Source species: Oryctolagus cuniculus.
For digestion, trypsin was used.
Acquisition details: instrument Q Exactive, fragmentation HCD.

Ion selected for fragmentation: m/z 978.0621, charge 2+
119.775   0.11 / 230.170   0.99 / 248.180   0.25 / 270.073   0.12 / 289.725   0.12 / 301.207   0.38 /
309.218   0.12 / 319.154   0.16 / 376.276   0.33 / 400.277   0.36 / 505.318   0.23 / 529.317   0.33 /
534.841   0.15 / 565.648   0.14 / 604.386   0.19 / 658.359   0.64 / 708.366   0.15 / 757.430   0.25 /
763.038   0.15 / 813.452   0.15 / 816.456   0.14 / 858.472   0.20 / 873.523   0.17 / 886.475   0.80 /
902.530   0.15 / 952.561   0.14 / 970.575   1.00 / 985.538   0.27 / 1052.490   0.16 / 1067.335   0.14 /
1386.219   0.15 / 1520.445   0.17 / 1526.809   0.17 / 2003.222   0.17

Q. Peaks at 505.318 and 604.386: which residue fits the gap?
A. The two peaks differ by 99.068; this matches valine (V), residue mass 99.068.

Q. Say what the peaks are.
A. 376.276 -> y1; 505.318 -> y2; 604.386 -> y3; 873.523 -> y6; 970.575 -> y7; 301.207 -> b1; 400.277 -> b2; 529.317 -> b3; 658.359 -> b4; 757.430 -> b5; 886.475 -> b6; 985.538 -> b7; 952.561 -> y7-H2O; 858.472 -> a6; 230.170 -> cleaved tag

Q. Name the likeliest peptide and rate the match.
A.
1. (+229.16)-AVEEVEVPPATVEK(+229.16): near certain

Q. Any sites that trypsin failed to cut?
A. It has none.

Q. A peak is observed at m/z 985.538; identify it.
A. The ion observed at m/z 985.538 is b7. It represents the first 7 residues (AVEEVEV), charge 1+.

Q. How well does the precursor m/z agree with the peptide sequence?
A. Theory gives m/z 978.0587; the error is then +3.5 ppm.